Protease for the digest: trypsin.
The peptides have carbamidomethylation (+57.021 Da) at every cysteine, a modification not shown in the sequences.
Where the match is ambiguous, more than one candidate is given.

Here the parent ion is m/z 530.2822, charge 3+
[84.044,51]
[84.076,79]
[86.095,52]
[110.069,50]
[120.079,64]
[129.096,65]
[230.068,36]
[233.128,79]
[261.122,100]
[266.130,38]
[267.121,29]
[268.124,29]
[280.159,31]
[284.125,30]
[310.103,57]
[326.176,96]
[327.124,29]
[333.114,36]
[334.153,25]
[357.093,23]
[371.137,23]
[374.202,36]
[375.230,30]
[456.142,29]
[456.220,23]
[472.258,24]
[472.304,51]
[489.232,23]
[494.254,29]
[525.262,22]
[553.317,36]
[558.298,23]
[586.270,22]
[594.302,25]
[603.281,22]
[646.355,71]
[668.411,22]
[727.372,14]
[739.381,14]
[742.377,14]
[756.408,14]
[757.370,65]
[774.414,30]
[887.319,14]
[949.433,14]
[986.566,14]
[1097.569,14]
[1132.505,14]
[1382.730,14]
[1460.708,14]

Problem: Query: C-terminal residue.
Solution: The residue is lysine (K).

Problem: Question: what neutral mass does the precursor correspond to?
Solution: The expression (m/z − 1.00728) × 3 evaluates to 1587.825 Da.

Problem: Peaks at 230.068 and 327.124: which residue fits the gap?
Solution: Peak-to-peak difference 97.056; matches proline (P), residue mass 97.053.

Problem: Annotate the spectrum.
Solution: 326.176 [PLD internal]; 646.355 [y6]; 757.370 [y7-NH3]; 310.103 [b3-NH3]; 86.095 [L/I immonium]; 84.044 [Q-NH3 immonium]; 230.068 [b2]; 280.159 [y5^2]; 375.230 [y3]; 774.414 [y7]; 327.124 [b3]; 472.258 [y4]; 489.232 [DPYL internal]; 603.281 [b5]; 586.270 [b5-NH3]; 986.566 [y9]; 756.408 [y7-H2O]

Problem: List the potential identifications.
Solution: {"NDPYLLVQSSPLDK": "very high"}

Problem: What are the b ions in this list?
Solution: b2, b3 and b5.

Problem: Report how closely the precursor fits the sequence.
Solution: Error +6.5 ppm vs. calculated m/z 530.2788.

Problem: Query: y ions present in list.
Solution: y3, y4, y5, y6, y7 and y9.

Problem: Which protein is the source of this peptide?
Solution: Tellurite resistance TerB family protein (HGK51_02250, A0ABD7CCJ5, Helicobacter pylori), residues 41 to 54 (other genes whose proteins hold it: 17).